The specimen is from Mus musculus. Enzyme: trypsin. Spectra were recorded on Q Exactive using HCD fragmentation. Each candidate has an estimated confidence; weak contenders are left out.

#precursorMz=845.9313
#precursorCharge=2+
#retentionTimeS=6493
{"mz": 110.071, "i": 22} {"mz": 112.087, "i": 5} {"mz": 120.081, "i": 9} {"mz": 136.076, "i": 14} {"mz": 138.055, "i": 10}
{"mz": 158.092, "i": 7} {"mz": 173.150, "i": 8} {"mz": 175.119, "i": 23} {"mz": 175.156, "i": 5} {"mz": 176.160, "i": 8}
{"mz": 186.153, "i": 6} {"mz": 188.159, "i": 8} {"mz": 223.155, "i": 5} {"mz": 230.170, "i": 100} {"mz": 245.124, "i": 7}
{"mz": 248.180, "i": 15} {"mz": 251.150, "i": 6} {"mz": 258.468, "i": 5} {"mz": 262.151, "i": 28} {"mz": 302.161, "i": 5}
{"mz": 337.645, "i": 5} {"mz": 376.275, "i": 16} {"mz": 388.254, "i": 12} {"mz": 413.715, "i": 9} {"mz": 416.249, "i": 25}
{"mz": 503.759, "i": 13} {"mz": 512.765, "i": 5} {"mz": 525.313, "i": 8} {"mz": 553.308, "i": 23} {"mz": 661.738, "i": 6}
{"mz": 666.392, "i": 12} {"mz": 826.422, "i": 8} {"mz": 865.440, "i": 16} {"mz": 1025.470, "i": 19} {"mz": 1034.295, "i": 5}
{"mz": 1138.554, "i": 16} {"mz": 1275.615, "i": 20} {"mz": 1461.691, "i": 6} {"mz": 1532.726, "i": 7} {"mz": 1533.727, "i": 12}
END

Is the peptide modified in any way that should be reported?
Yes, namely a TMT 6/10/11-plex tag on the N-terminus and carbamidomethylation on C4.

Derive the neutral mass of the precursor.
By the relation M = (m/z − 1.00728) × 2, M is 1689.848 Da.

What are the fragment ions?
175.119 is y1 +R | 262.151 is y2 +S | 865.440 is y7 | 1025.470 is y8 +C(+57.02) | 1138.554 is y9 +L | 1275.615 is y10 +H | 416.249 is b1 +(+229.16)-W | 553.308 is b2 +H | 666.392 is b3 +L | 826.422 is b4 +C(+57.02) | 512.765 is b6(2+) +PT | 158.092 is y1-NH3 | 245.124 is y2-NH3 | 503.759 is b6-H2O(2+) | 388.254 is a1 | 525.313 is a2 | 223.155 is int HL-CO | 251.150 is int HL | 110.071 is imm. H | 112.087 is imm. R-NH3 | 136.076 is imm. Y | 230.170 is cleaved tag

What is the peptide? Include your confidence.
(+229.16)-WHLC(+57.02)PTLYESR (99%)

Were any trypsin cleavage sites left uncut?
None were missed.

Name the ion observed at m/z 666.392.
The identity of the m/z 666.392 peak is b3: the first 3 residues (WHL), charge 1+.